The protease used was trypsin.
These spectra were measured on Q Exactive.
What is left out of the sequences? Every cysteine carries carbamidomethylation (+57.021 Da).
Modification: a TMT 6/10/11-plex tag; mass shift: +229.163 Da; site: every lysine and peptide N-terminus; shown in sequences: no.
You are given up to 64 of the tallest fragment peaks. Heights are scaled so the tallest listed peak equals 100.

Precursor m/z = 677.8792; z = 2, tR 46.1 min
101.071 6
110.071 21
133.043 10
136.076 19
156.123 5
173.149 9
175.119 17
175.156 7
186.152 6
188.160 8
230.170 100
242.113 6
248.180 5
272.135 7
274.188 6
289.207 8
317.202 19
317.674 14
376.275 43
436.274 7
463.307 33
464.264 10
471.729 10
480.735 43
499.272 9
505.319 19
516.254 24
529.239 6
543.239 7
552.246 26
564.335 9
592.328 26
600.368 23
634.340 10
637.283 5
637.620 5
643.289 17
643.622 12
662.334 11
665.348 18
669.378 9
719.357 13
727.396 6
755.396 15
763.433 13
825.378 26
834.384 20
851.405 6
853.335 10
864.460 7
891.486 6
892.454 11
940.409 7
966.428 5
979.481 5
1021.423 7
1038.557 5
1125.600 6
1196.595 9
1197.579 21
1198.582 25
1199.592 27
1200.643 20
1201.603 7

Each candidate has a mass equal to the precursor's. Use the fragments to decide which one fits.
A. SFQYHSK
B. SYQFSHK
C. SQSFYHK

Selected: A, SFQYHSK. Matched b and y ions per candidate: 12 for A, 6 for B and 4 for C.

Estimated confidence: 99%
Fragment assignments: [(101.071, "immonium Q"), (110.071, "immonium H"), (136.076, "immonium Y"), (230.170, "cleaved tag"), (289.207, "a1+"), (317.202, "b1+"), (376.275, "y1+"), (436.274, "a2+"), (463.307, "y2+"), (464.264, "b2+"), (564.335, "a3+"), (592.328, "b3+"), (600.368, "y3+"), (727.396, "a4+"), (755.396, "b4+"), (763.433, "y4+"), (864.460, "a5+"), (891.486, "y5+"), (892.454, "b5+"), (979.481, "b6+"), (1038.557, "y6+")]